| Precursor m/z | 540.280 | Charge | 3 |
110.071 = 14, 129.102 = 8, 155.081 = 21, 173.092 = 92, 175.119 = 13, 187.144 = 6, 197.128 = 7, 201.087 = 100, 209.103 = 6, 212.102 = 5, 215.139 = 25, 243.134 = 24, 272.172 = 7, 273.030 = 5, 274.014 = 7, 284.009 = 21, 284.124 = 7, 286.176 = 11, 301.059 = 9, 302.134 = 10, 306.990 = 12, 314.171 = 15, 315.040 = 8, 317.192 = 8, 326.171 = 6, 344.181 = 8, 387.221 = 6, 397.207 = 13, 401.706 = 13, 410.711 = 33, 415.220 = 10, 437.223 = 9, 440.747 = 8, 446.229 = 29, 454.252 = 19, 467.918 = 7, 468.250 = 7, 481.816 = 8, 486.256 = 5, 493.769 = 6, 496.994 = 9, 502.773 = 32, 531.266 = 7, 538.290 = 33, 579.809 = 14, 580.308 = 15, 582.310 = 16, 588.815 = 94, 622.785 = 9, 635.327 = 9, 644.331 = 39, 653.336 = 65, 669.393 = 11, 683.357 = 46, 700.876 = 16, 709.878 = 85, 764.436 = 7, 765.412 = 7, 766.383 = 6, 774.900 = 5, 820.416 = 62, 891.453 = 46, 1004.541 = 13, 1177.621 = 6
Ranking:
#1 AELQ(+0.98)TALAHTQHAAR (99%)
Mods: deamidation on Q4 | Calculated monoisotopic mass: 1617.8223 Da | Explained intensity: 81% | Bonds covered: 12 of 14 | Protein match: Golgin subfamily A member 2 (GOLGA2, Q08379) | Stretches of unproven order: A1-E2
Ion assignments:
110.071 = 14 [imm H], 129.102 = 8 [?], 155.081 = 21 [?], 173.092 = 92 [a2], 175.119 = 13 [y1], 187.144 = 6 [?], 197.128 = 7 [?], 201.087 = 100 [b2], 209.103 = 6 [int. AH], 212.102 = 5 [?], 215.139 = 25 [int. EL-CO], 243.134 = 24 [int. EL], 272.172 = 7 [?], 273.030 = 5 [?], 274.014 = 7 [?], 284.009 = 21 [?], 284.124 = 7 [int. Q(+0.98)TA-H2O], 286.176 = 11 [a3], 301.059 = 9 [?], 302.134 = 10 [int. Q(+0.98)TA], 306.990 = 12 [?], 314.171 = 15 [b3], 315.040 = 8 [?], 317.192 = 8 [y3], 326.171 = 6 [int. LQ(+0.98)T-H2O], 344.181 = 8 [int. LQ(+0.98)T], 387.221 = 6 [?], 397.207 = 13 [?], 401.706 = 13 [y7-H2O++], 410.711 = 33 [y7++], 415.220 = 10 [int. LQ(+0.98)TA], 437.223 = 9 [y4-NH3], 440.747 = 8 [?], 446.229 = 29 [y8++], 454.252 = 19 [y4], 467.918 = 7 [?], 468.250 = 7 [?], 481.816 = 8 [?], 486.256 = 5 [?], 493.769 = 6 [y9-H2O++], 496.994 = 9 [?], 502.773 = 32 [y9++], 531.266 = 7 [?], 538.290 = 33 [y10++], 579.809 = 14 [y11-H2O++], 580.308 = 15 [y11-H2O++ isotope], 582.310 = 16 [y5], 588.815 = 94 [y11++], 622.785 = 9 [?], 635.327 = 9 [?], 644.331 = 39 [y12-H2O++], 653.336 = 65 [y12++], 669.393 = 11 [?], 683.357 = 46 [y6], 700.876 = 16 [y13-H2O++], 709.878 = 85 [y13++], 764.436 = 7 [?], 765.412 = 7 [?], 766.383 = 6 [?], 774.900 = 5 [?], 820.416 = 62 [y7], 891.453 = 46 [y8], 1004.541 = 13 [y9], 1177.621 = 6 [?]

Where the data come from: Sample origin: Homo sapiens. Proteins were cut into peptides with trypsin. Which fragmentation method? HCD.